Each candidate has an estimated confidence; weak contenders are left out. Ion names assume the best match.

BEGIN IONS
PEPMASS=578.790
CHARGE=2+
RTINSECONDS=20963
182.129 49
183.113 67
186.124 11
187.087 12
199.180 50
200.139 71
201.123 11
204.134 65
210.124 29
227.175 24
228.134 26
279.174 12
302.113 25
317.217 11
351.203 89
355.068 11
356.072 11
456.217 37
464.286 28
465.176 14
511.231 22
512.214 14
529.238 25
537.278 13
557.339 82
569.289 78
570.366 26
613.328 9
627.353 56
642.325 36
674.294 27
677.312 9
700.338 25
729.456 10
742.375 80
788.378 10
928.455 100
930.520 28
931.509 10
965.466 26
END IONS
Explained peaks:
204.134 y2
351.203 y3
464.286 y4
627.353 y5
742.375 y6
928.455 y7
228.134 b2
529.238 b4
186.124 y2-H2O
456.217 y7-NH3++
210.124 b2-H2O
511.231 b4-H2O
512.214 b4-NH3
674.294 b5-H2O
200.139 a2
569.289 precursor-H2O++
302.113 int WD
465.176 int WDY
Peptide: QVWDYLFGK via the M+1 peak, fairly confident
Modifications: none
Explained intensity: 60%
Backbone bonds with an ion: 6 of 8
Protein: Actin-related protein 6 (ACTR6, Q9GZN1)
Residues: 73-81
Organism: Homo sapiens
Residues whose order the peaks leave open: Q1-V2, G8-K9

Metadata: The sample comes from Homo sapiens. Sample details: material: cell lysate tryptic digest; method: 1D RP UHPLC-MS/MS, 600 min gradient. Enzyme used for proteolysis: trypsin. Note that fragmentation was by HCD.